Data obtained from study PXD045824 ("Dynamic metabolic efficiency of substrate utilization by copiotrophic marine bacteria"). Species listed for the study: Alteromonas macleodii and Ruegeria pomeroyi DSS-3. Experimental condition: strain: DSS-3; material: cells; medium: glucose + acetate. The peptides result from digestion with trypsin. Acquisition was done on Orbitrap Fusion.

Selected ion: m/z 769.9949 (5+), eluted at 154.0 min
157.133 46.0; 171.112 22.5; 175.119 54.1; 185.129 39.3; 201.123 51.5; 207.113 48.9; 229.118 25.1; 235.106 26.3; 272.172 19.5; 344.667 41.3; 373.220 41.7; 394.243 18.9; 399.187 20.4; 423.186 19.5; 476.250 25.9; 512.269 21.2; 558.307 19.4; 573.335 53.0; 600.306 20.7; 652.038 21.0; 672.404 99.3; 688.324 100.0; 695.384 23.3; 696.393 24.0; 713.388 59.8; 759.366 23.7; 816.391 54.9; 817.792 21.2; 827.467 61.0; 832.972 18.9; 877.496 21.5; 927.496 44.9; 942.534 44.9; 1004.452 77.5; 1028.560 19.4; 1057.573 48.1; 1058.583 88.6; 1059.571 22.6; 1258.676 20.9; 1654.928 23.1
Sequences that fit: {"ALDSAALAEQIAAVLTHPDAALQMANAALSTGAPDATER": "60%"}
Precursor neutral mass: 3844.938 Da
Marked peaks: a2+ = 157.133; y1+ = 175.119; b2+ = 185.129; y6++ = 344.667; y4+ = 476.250; y6+ = 688.324; b8-H2O+ = 695.384; b8+ = 713.388; y7+ = 759.366; y8+ = 816.391; y10+ = 1004.452